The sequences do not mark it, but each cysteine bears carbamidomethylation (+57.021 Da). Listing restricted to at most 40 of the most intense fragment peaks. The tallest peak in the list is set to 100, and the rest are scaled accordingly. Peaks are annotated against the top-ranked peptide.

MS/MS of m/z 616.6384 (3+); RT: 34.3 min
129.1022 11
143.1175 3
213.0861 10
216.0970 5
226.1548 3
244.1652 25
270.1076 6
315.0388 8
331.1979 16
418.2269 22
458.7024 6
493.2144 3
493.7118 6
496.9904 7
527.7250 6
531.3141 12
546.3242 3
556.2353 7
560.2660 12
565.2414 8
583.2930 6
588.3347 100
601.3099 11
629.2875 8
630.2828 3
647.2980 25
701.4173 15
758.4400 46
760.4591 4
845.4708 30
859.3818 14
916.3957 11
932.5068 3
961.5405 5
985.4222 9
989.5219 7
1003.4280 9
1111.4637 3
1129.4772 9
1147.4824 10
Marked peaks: 244.17 = y2, 331.20 = y3, 418.23 = y4, 531.31 = y5, 588.33 = y6, 701.42 = y7, 758.44 = y8, 845.47 = y9, 932.51 = y10, 989.52 = y11, 601.31 = y13++, 560.27 = b5, 647.30 = b6, 859.38 = b8, 916.40 = b9, 458.70 = b9++, 1003.43 = b10, 1147.48 = b12, 129.10 = y1-H2O, 226.15 = y2-H2O, 629.29 = b6-H2O, 985.42 = b10-H2O, 493.21 = b10-H2O++, 493.71 = b10-NH3++, 1129.48 = b12-H2O, 565.24 = b12-H2O++, 213.09 = internal PD, 216.10 = internal SQ, 270.11 = internal PDG
Candidate peptides:
#1 KSQTDSPDGSSGLGISSPK | confident, 99%
Chemical formula: C75H126N22O32 | Intensity explained: 89% | From protein: Oxidative stress-responsive serine-rich protein 1 (OSER1, Q9NX31) | Neutral mass: 1846.893 Da

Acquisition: Sample source (organism): Homo sapiens. Peptides were fragmented with HCD.